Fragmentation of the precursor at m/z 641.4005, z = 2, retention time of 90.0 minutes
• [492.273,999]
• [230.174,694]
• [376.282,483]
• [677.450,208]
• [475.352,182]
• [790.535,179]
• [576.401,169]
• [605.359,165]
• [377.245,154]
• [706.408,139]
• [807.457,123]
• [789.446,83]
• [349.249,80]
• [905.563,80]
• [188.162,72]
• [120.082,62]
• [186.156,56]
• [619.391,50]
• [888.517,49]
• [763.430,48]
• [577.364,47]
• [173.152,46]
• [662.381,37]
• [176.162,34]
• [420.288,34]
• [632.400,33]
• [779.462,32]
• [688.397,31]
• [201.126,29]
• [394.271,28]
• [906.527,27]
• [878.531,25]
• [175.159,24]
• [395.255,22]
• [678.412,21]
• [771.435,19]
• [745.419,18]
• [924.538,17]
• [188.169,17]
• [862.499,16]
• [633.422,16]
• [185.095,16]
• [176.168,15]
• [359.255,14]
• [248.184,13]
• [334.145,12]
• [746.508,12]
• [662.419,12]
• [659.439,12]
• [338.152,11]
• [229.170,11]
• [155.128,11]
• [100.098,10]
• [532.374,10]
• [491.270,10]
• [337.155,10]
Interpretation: [+229.1629]-FDITTVK[+229.1629]
Confidence in the match: very strong, 99%
Chemical formula: C54[13C]8H102N10[15N]2O16
Matched intensity: 85%
Bonds covered: 6 of 6
From protein: Pyruvate:ferredoxin oxidoreductase (Dhaf_0054, B8FY18)
Taxon: Desulfitobacterium hafniense
Fragment assignments:
imm F: 120.08
internal TV: 201.13
tag ion: 230.17
a1: 349.25
y1-NH3: 359.26
y1: 376.28
b1: 377.25
y2: 475.35
b2: 492.27
y3: 576.40
a3: 577.36
b3: 605.36
precursor-H2O(2+): 632.40
y4-H2O: 659.44
y4: 677.45
a4: 678.41
b4-H2O: 688.40
b4: 706.41
a5: 779.46
b5-H2O: 789.45
y5: 790.54
b5: 807.46
a6: 878.53
b6-H2O: 888.52
y6: 905.56
b6: 906.53

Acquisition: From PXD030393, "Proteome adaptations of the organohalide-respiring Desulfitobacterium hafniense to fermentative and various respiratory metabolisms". Species sampled: Desulfitobacterium hafniense DCB-2. Sample conditions: strain: DCB-2; material: cells; extract: OFF-Gel peptide fraction; fraction: 06. Proteins were cut into peptides with trypsin. Tandem mass spectra were obtained on Orbitrap Fusion Lumos by means of HCD fragmentation.